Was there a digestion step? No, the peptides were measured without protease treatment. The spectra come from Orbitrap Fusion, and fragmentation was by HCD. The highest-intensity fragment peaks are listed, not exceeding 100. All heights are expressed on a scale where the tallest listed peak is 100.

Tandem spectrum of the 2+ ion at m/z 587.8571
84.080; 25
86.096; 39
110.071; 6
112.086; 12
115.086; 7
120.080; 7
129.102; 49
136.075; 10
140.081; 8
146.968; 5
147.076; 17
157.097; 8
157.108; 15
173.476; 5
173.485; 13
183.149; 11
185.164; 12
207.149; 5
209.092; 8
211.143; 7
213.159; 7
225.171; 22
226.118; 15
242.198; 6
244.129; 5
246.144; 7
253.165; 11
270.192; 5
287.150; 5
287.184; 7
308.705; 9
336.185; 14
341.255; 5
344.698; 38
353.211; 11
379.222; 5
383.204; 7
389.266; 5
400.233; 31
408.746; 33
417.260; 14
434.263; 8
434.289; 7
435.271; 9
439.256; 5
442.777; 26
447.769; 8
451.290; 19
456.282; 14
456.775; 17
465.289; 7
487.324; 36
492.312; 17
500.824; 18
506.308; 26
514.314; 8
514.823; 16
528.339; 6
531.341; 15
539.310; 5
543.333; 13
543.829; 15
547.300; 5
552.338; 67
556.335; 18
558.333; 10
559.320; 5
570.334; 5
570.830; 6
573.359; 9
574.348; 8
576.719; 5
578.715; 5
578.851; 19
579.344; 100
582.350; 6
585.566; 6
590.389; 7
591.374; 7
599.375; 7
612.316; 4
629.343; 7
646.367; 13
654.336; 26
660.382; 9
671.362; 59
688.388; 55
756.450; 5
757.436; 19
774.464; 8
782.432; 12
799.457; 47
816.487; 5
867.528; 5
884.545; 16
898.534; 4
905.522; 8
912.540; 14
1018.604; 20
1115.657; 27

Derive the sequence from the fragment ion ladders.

Converting the precursor at m/z 587.8571 (2+) to neutral mass gives 1173.700 Da.

Take water plus a proton (19.018) as the start and read the y series from the C-terminus:
y(n) 147.076: +128.058 = maybe Q, or A + G; order not shown
y(n) 246.144: +99.068 = V
y(n) 487.324: +241.180 = maybe K + L/I; order not shown
y(n) 905.522: +418.198 = an open gap
y(n) 1018.604: +113.082 = L/I
Subtracting the last y ion from MH+: 156.10 = R

For the b series, read from the N-terminus and start from a proton (1.007):
b2 270.192: +269.185 = maybe L/I + R; order not shown
b3 417.260: +147.068 = F
b4 573.359: +156.099 = R
b5 688.388: +115.029 = D
b6 816.487: +128.099 = K

Between the cleavages of b 816.487 and y 246.144, by the precursor mass: 113.08 = L/I

Combined: RLFRDKLV<gap 128.058>. These steps give only the mass of each gap. Leu and Ile weigh the same, so both are written L.

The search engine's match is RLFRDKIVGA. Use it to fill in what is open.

128.058 = GA (calculated 128.059)
Total: 1173.698 Da calculated, 1173.700 Da from the precursor.

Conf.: 0.99
Peak assignments: 147.08 [y2] | 246.14 [y3] | 487.32 [y5] | 905.52 [y8] | 1018.60 [y9] | 270.19 [b2] | 417.26 [b3] | 573.36 [b4] | 688.39 [b5] | 344.70 [b5++] | 816.49 [b6] | 408.75 [b6++] | 465.29 [b7++] | 514.82 [b8++] | 543.33 [b9++] | 253.17 [b2-NH3] | 400.23 [b3-NH3] | 556.34 [b4-NH3] | 671.36 [b5-NH3] | 336.19 [b5-NH3++] | 799.46 [b6-NH3] | 912.54 [b7-NH3] | 456.28 [b7-H2O++] | 456.78 [b7-NH3++] | 506.31 [b8-NH3++] | 242.20 [a2] | 389.27 [a3] | 578.85 [precursor-H2O++] | 579.34 [precursor-NH3++] | 129.10 [int(VG-CO)] | 157.10 [int(VG)] | 185.16 [int(IV-CO)] | 213.16 [int(IV)] | 244.13 [int(DK)] | 341.26 [int(KIV)] | 547.30 [int(FRDK)] | 84.08 [Imm-K-NH3] | 86.10 [Imm-L/I] | 112.09 [Imm-R-NH3] | 120.08 [Imm-F]